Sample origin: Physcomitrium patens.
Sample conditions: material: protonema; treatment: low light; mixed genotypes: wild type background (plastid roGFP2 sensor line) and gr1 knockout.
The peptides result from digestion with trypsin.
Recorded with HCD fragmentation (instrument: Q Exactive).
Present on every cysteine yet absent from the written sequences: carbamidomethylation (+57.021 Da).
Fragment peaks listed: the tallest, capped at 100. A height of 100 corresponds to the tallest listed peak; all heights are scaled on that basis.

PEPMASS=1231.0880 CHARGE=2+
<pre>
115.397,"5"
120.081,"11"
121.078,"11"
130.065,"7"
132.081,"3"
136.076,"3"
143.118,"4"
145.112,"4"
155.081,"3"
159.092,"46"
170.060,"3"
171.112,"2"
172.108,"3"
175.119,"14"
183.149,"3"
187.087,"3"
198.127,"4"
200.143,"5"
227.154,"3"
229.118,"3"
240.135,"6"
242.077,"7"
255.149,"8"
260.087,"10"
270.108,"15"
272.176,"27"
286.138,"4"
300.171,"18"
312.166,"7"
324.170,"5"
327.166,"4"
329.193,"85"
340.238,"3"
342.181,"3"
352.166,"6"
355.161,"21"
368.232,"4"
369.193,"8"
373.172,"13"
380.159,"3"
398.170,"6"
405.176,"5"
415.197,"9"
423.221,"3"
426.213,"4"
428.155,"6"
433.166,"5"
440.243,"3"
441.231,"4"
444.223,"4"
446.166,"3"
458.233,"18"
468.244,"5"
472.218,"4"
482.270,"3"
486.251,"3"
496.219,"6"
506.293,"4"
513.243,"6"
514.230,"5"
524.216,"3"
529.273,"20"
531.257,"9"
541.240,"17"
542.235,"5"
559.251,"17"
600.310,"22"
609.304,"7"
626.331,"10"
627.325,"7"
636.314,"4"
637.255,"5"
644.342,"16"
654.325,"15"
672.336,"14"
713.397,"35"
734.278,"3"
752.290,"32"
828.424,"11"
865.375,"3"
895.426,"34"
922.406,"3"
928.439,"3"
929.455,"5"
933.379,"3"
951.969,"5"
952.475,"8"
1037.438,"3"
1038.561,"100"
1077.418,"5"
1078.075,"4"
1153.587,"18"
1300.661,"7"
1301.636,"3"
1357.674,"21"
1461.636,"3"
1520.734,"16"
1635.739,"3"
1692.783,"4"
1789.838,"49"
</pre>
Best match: WLDGSLPGDYGFDPLDLAAEPGR (0.99)
Chemical formula: C112H161N27O36
Precursor mass error: +0.7 ppm
Intensity explained: 72%
Observed mass: 2460.161 Da
Peak annotations:
120.081  imm F
136.076  imm Y
155.081  internal PG
159.092  imm W
175.119  y1
229.118  internal LD
242.077  internal DGS-H2O
260.087  internal DGS
270.108  internal PGD
272.176  a2
286.138  internal LDG
300.171  b2
312.166  y3-NH3
329.193  y3
355.161  internal AEPG
373.172  internal LDGS
415.197  b3
444.223  a4
458.233  y4
472.218  b4
529.273  y5
531.257  a5
541.240  b5-H2O
559.251  b5
600.310  y6
644.342  a6
654.325  b6-H2O
672.336  b6
713.397  y7
828.424  y8
895.426  y17^2
951.969  y18^2
952.475  y18^2 13C
1038.561  y10
1153.587  y11
1300.661  y12
1357.674  y13
1520.734  y14
1692.783  y16
1789.838  y17